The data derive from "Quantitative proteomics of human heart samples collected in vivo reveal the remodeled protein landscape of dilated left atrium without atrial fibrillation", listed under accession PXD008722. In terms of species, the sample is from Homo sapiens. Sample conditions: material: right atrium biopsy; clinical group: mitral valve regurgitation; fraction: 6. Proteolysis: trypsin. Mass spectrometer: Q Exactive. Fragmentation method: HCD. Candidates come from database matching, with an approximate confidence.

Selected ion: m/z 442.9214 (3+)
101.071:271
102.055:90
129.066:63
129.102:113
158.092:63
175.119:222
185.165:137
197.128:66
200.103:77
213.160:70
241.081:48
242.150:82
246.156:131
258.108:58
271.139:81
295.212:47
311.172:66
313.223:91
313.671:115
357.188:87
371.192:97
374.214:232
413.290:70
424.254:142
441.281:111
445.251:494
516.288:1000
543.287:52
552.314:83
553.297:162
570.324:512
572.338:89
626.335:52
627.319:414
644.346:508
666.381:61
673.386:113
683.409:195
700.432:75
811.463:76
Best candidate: KALQELQAAQAR, 0.99
Modifications: none
Calculated monoisotopic mass: 1325.7415 Da
Precursor mass error: +0.6 ppm
Intensity explained: 83%
Bond coverage: 9 of 11
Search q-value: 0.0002
From protein: KN motif and ankyrin repeat domain-containing protein 2 (KANK2, Q63ZY3)
Location: 298-309
Precursor neutral mass: 1325.742 Da
Matched peaks:
- 516.29: y5
- 570.32: b5
- 644.35: y6
- 445.25: y4
- 627.32: y6-17
- 101.07: Q immonium
- 374.21: y3
- 175.12: y1
- 683.41: b6
- 553.30: b5-17
- 424.25: b4-17
- 246.16: y2
- 441.28: b4
- 371.19: int. LQE
- 313.22: b3
- 102.06: E immonium
- 357.19: y3-17
- 552.31: b5-18
- 242.15: int. LQ
- 271.14: int. QAA
- 200.10: int. QA
- 811.46: b7
- 158.09: y1-17
- 666.38: b6-17
- 258.11: int. QE
- 295.21: b3-18